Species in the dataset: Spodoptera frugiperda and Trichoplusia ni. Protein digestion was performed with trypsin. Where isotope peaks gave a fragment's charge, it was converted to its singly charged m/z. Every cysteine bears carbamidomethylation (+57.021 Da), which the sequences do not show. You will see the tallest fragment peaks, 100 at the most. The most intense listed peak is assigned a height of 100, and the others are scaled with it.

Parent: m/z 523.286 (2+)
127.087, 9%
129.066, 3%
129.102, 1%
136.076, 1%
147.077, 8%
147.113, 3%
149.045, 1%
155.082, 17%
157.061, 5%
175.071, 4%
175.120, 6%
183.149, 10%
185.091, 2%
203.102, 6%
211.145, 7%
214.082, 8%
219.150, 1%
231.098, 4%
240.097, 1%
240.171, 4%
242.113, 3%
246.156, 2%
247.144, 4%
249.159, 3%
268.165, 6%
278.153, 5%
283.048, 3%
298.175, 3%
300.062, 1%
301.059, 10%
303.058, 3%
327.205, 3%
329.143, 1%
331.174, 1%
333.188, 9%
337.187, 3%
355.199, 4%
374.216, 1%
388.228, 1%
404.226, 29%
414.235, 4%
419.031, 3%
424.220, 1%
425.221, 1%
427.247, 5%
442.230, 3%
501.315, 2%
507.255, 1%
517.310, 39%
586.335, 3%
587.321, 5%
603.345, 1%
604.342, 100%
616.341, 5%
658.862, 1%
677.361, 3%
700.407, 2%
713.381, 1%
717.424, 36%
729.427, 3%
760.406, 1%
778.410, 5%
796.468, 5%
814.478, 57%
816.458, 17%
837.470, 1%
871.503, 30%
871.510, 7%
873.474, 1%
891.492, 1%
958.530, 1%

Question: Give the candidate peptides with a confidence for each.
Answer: SSGPLSLASAR
Conf.: almost certain

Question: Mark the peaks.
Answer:
604.342 y6
814.478 y8
517.310 y5
717.424 y7
871.503 y9
404.226 y4
155.082 internal GP
183.149 internal PL-CO
127.087 internal GP-CO
333.188 y3
214.082 b3-H2O
147.077 a2
211.145 internal PL
268.165 internal GPL
175.120 y1
796.468 y8-H2O
587.321 y6-NH3
427.247 y9-H2O++
157.061 b2-H2O
414.235 a5
175.071 b2
355.199 internal SGPL
586.335 y6-H2O
442.230 b5
242.113 internal SGP
298.175 internal PLS
700.407 y7-NH3
246.156 y2
329.143 b4
424.220 b5-H2O
713.381 b8
958.530 y10

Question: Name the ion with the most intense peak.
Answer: m/z 604.342 is due to y6, that is, the last 6 residues (SLASAR), charge 1+.